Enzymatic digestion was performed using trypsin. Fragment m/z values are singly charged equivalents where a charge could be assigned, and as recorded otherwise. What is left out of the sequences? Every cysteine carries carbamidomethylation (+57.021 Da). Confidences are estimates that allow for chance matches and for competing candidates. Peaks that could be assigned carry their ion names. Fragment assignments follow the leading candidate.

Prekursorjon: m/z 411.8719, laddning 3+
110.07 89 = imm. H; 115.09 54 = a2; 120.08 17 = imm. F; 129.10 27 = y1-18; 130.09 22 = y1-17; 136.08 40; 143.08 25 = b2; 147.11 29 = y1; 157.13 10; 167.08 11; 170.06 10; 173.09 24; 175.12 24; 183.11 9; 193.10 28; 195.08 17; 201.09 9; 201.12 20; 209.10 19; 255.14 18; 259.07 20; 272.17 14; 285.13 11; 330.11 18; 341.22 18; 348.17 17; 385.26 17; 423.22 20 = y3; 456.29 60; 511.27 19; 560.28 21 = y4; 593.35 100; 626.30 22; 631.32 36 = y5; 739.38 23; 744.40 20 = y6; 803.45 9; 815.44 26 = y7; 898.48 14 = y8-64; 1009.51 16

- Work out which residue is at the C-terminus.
  The residue is lysine (K).

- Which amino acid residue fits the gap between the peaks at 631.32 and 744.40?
  The match is leucine or isoleucine (L/I): gap 113.08, residue mass 113.08.

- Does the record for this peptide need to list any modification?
  Yes. Present: oxidation on M4.

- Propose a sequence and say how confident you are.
  AAEM(+15.99)ALAHFEK (prob. 90%)

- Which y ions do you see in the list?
  y1, y3, y4, y5, y6 and y7.